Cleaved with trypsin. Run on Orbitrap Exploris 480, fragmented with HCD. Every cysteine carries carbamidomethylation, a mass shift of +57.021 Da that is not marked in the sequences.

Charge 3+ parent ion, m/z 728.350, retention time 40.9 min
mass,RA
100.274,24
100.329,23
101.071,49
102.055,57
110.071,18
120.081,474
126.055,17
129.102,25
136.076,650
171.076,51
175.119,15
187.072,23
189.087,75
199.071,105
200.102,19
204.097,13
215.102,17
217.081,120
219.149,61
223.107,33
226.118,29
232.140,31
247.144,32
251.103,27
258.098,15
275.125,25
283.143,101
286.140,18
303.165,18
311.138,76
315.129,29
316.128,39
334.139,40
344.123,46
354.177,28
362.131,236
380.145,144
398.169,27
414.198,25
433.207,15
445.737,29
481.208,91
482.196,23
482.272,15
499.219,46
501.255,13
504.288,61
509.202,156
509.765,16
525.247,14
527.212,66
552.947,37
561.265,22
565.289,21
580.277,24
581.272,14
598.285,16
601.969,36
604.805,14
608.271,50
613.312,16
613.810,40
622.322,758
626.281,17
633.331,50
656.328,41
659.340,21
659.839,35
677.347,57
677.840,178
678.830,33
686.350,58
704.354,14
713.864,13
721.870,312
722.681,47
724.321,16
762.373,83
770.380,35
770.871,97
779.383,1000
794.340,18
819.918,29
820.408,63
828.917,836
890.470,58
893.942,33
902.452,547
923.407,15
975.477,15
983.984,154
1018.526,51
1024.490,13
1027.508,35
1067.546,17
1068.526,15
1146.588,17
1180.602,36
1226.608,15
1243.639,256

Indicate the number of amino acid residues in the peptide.
19 amino acid residues.

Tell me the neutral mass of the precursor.
2182.028 Da, i.e. (m/z − 1.00728) × 3.

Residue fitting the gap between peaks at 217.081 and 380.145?
A residue mass of 163.063, that of tyrosine (Y), matches the observed gap of 163.064.

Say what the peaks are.
y_1 at 175.119, y_2 at 232.140, y_5 at 504.288, y_6 at 633.331, y_7 at 762.373, y_8 at 890.470, y_8²⁺ at 445.737, y_9 at 1018.526, y_9²⁺ at 509.765, y_10 at 1146.588, y_11 at 1243.639, y_11²⁺ at 622.322, y_12²⁺ at 686.350, y_13²⁺ at 721.870, y_14²⁺ at 779.383, y_15²⁺ at 828.917, y_16²⁺ at 902.452, y_16³⁺ at 601.969, y_17²⁺ at 983.984, y_17³⁺ at 656.328, y_18²⁺ at 1027.508, b_2 at 217.081, b_3 at 380.145, b_4 at 527.212, b_5 at 626.281, y_9-NH3²⁺ at 501.255, y_11-NH3 at 1226.608, y_11-H2O²⁺ at 613.312, y_11-NH3²⁺ at 613.810, y_12-H2O²⁺ at 677.347, y_12-NH3²⁺ at 677.840, y_14-H2O²⁺ at 770.380, y_14-NH3²⁺ at 770.871, y_15-H2O²⁺ at 819.918, y_15-NH3²⁺ at 820.408, y_16-NH3²⁺ at 893.942, y_17-NH3²⁺ at 975.477, b_2-H2O at 199.071, b_3-H2O at 362.131, b_4-H2O at 509.202, b_5-H2O at 608.271, b_7-H2O at 794.340, a_1 at 102.055, a_2 at 189.087, a_4 at 499.219, a_5 at 598.285, prec-NH3³⁺ at 722.681, int(DA) at 187.072, int(AQ) at 200.102, int(VD) at 215.102, int(FV-CO) at 219.149, int(SY-CO) at 223.107, int(QP) at 226.118, int(FV) at 247.144, int(SY) at 251.103, int(YF-CO) at 283.143, int(VDA) at 286.140, int(YF) at 311.138, int(DAQ) at 315.129, int(QPQ) at 354.177, int(SYF) at 398.169, int(VDAQ) at 414.198, int(FVDA) at 433.207, int(PQQK) at 482.272, imm Q at 101.071, imm F at 120.081, imm Y at 136.076

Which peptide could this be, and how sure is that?
ESYFVDAQPQQKEEGSKGR - very strong